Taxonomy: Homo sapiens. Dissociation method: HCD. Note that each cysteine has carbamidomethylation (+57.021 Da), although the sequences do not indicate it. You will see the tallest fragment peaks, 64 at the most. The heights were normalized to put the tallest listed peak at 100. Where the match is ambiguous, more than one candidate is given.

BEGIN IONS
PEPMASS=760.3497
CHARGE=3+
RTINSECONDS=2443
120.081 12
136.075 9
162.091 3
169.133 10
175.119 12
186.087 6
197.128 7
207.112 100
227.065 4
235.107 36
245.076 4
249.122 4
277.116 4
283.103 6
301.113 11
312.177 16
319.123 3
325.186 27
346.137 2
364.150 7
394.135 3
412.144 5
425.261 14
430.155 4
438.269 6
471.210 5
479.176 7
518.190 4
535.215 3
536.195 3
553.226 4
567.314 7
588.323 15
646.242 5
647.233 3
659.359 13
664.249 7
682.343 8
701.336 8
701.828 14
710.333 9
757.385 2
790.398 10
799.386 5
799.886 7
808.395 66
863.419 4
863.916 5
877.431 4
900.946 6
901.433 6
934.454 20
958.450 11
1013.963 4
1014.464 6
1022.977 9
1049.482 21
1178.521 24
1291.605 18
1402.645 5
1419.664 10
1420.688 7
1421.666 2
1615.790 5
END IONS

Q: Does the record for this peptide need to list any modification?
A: No, there is none to report.

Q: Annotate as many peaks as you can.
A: y1 175.119 | y2 312.177 | y3 425.261 | y4 588.323 | y5 659.359 | y6 790.398 | y7 877.431 | y8 934.454 | y9 1049.482 | y10 1178.521 | y11 1291.605 | y12 1419.664 | y12^2 710.333 | y14 1615.790 | y14^2 808.395 | y17^2 958.450 | y18^2 1022.977 | b2 235.107 | b3 364.150 | b4 479.176 | b5 536.195 | b6 664.249 | y12-NH3 1402.645 | y12-H2O^2 701.336 | y12-NH3^2 701.828 | y14-H2O^2 799.386 | y14-NH3^2 799.886 | y15-H2O^2 863.419 | y15-NH3^2 863.916 | y18-H2O^2 1013.963 | y18-NH3^2 1014.464 | b3-H2O 346.137 | b5-H2O 518.190 | b6-H2O 646.242 | b6-NH3 647.233 | a2 207.112 | internal-PV-CO 169.133 | internal-GQ 186.087 | internal-PV 197.128 | internal-ED-H2O 227.065 | internal-ED 245.076 | internal-FE-CO 249.122 | internal-FE 277.116 | internal-DGQ 301.113 | internal-QPV 325.186 | internal-EDGQ 430.155 | internal-PVQL 438.269 | internal-PVQLE 567.314 | internal-PVQLED 682.343 | Imm-F 120.081 | Imm-Y 136.075

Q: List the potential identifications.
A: SFEDGQPVQLEDGSMAYIHR [0.99]

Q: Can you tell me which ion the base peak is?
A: The annotation at m/z 207.112 is a2, which stands for the first 2 residues (SF), charge 1+, minus CO.

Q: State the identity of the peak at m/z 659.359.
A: At m/z 659.359 the ion is y5, which denotes the last 5 residues (AYIHR), charge 1+.